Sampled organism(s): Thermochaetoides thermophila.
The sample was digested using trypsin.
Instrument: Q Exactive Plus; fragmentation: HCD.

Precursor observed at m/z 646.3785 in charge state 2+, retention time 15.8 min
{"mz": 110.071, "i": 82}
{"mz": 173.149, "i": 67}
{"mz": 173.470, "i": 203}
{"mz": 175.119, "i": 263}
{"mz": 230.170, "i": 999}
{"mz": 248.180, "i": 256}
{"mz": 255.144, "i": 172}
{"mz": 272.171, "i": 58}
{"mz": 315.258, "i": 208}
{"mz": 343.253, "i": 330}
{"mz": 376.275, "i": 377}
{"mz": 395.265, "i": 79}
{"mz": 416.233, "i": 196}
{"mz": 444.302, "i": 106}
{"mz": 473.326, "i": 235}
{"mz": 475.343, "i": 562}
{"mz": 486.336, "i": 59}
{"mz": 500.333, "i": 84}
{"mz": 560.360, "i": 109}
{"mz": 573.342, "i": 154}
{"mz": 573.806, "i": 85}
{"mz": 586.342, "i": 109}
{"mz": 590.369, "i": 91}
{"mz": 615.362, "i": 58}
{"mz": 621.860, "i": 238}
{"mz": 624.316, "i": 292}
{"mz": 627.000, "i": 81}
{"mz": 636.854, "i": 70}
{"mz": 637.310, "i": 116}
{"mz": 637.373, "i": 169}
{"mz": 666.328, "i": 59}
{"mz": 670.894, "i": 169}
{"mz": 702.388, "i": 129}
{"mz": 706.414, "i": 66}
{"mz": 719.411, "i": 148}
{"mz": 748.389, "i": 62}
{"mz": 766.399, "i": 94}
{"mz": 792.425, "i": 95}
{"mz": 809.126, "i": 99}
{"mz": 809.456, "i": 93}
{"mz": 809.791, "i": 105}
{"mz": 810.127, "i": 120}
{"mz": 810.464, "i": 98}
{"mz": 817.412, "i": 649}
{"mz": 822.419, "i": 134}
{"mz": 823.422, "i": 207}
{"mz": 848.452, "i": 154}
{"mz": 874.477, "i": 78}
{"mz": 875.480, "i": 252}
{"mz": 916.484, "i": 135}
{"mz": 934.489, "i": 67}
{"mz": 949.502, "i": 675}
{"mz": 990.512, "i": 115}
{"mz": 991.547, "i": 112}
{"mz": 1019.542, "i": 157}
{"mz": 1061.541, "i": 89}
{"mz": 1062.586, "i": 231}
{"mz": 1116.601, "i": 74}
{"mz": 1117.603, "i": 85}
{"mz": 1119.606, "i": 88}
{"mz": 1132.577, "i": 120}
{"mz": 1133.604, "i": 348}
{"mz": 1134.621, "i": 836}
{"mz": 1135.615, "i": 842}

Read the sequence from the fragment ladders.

The neutral mass is 1290.742 Da for the 2+ precursor at m/z 646.3785.

With water plus a proton (19.018) as the starting point, the y ladder from the C-terminus reads:
y1 376.275: +357.257 = K(+229.16)
y2 475.343: +99.068 = V
y3 590.369: +115.026 = D
y4 719.411: +129.042 = E
y5 848.452: +129.041 = E
y6 949.502: +101.050 = T
Spacing between the final y ion and MH+: 342.25 = L/I with the terminal +229.16

We read the b series from the N-terminus, starting from a proton (1.007):
b1 343.253: +342.246 = L/I with the terminal +229.16
b2 444.302: +101.049 = T
b3 573.342: +129.040 = E
b4 702.388: +129.046 = E
b5 817.412: +115.024 = D
b6 916.484: +99.072 = V
Beyond the last b ion, up to the whole peptide (MH+, less water): 357.26 = K(+229.16)

The matching sequence is (+229.16)-ITEEDVK(+229.16), which has a calculated mass of 1290.744 Da. The mass differences alone cannot distinguish L from I.

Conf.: 0.99
Fragment annotation: {"y1": 376.275, "y2": 475.343, "y3": 590.369, "y4": 719.411, "y5": 848.452, "y6": 949.502, "b1": 343.253, "b2": 444.302, "b3": 573.342, "b4": 702.388, "b5": 817.412, "b6": 916.484, "a1": 315.258, "parent-H2O 2+": 637.373, "whole tag": 230.170}